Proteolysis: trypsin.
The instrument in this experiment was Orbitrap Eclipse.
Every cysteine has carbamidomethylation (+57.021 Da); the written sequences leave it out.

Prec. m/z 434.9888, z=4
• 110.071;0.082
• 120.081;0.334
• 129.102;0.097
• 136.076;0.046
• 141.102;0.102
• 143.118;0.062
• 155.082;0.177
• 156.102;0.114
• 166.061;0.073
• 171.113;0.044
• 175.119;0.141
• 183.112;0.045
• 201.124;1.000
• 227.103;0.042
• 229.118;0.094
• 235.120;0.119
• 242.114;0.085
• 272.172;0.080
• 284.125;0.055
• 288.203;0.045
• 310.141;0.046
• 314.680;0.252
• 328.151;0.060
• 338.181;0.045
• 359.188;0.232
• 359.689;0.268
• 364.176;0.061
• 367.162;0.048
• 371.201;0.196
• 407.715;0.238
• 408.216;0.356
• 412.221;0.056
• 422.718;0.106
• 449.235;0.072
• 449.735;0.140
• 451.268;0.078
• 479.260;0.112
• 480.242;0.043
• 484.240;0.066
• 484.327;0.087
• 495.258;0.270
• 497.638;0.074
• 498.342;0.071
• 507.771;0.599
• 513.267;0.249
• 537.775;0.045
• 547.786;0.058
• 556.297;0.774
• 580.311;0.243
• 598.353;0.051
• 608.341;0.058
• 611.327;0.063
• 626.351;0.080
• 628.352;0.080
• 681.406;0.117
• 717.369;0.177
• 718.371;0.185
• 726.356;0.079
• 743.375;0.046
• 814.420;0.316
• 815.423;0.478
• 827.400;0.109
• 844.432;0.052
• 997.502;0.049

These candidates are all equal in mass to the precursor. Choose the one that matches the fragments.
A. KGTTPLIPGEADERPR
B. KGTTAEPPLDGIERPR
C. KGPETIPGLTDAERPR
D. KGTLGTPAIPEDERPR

Answer: C
b and y ion matches: 4 for A, 2 for B, 14 for C and 2 for D.

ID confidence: 0.99
Ions assigned: y1 at 175.119, y2 at 272.172, int. GPE at 284.125, int. PET-H2O at 310.141, y5^2+ at 314.680, int. PET at 328.151, y10^3+ at 371.201, b4 at 412.221, y7^2+ at 422.718, y8^2+ at 479.260, int. PGLTD at 484.240, b5-H2O at 495.258, y9^2+ at 507.771, b5 at 513.267, y10-NH3^2+ at 547.786, y10^2+ at 556.297, a6 at 598.353, b6-H2O at 608.341, y5-NH3 at 611.327, b6 at 626.351, y5 at 628.352, y6-NH3 at 726.356, y6 at 743.375, y7-NH3 at 827.400, y7 at 844.432, y9-NH3 at 997.502